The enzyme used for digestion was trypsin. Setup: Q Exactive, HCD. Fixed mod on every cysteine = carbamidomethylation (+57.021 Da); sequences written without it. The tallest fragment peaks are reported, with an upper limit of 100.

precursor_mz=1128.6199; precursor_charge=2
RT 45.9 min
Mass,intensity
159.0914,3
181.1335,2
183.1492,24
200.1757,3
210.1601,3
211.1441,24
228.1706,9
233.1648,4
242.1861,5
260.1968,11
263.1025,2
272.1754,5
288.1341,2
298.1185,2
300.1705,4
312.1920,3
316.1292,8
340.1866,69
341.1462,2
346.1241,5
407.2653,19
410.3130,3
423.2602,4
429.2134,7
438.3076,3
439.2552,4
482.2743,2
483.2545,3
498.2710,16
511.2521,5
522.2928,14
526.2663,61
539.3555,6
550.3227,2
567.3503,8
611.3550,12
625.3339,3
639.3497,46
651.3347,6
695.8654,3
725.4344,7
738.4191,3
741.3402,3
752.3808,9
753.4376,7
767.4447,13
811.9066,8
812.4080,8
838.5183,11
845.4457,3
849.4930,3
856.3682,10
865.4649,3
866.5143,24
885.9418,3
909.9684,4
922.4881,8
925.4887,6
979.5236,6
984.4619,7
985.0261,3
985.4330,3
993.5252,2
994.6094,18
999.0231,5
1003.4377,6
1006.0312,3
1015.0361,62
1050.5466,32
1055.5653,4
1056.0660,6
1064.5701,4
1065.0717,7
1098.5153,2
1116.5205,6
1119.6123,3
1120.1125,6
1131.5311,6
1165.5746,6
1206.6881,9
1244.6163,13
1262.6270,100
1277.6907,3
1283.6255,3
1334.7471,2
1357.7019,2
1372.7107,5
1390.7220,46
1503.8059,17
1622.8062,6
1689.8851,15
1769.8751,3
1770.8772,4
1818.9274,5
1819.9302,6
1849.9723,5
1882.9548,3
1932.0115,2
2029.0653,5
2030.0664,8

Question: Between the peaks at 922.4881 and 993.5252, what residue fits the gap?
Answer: The two peaks differ by 71.0371; this matches alanine (A), residue mass 71.0371.

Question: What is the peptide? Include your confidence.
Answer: KVPLEWIKPDGAGLTEDFIK (confidence 0.99)

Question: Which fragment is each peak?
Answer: immonium W = 159.0914; a2 = 200.1757; b2-H2O = 210.1601; b2-NH3 = 211.1441; b2 = 228.1706; y2-H2O = 242.1861; y2 = 260.1968; DF internal = 263.1025; WI-CO internal = 272.1754; EW-CO internal = 288.1341; EW-H2O internal = 298.1185; WI internal = 300.1705; EW internal = 316.1292; PLE internal = 340.1866; PDGA internal = 341.1462; TED internal = 346.1241; y3 = 407.2653; a4 = 410.3130; LEW internal = 429.2134; b4 = 438.3076; VPLE internal = 439.2552; PDGAGL internal = 511.2521; y4 = 522.2928; PLEW internal = 526.2663; a5 = 539.3555; b5-NH3 = 550.3227; b5 = 567.3503; PLEWI internal = 639.3497; y5 = 651.3347; y13++ = 695.8654; y6 = 752.3808; PLEWIK internal = 767.4447; a7 = 838.5183; y15++ = 845.4457; b7-NH3 = 849.4930; y7 = 865.4649; b7 = 866.5143; y16++ = 909.9684; y8 = 922.4881; b17++ = 925.4887; y9 = 993.5252; b8 = 994.6094; b18++ = 999.0231; y18-H2O++ = 1006.0312; y18++ = 1015.0361; y10 = 1050.5466; b19++ = 1055.5653; y19-NH3++ = 1056.0660; y19++ = 1064.5701; y19++ isotope = 1065.0717; precursor-H2O++ = 1119.6123; precursor-NH3++ = 1120.1125; y11 = 1165.5746; b10 = 1206.6881; y12-H2O = 1244.6163; y12 = 1262.6270; b12 = 1334.7471; y13-H2O = 1372.7107; y13 = 1390.7220; y14 = 1503.8059; y15 = 1689.8851; y16 = 1818.9274; y16 isotope = 1819.9302; b17 = 1849.9723; y17 = 1932.0115; y18 = 2029.0653; y18 isotope = 2030.0664

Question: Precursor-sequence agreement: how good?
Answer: Theory gives m/z 1128.6174; the error is then +2.2 ppm.

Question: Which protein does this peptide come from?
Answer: Pyrophosphate--fructose 6-phosphate 1-phosphotransferase (pfp, A3DCA6, Acetivibrio thermocellus), residues 365 to 384.

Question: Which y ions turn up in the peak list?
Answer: y2, y3, y4, y5, y6, y7, y8, y9, y10, y11, y12, y13, y14, y15, y16, y17, y18 and y19.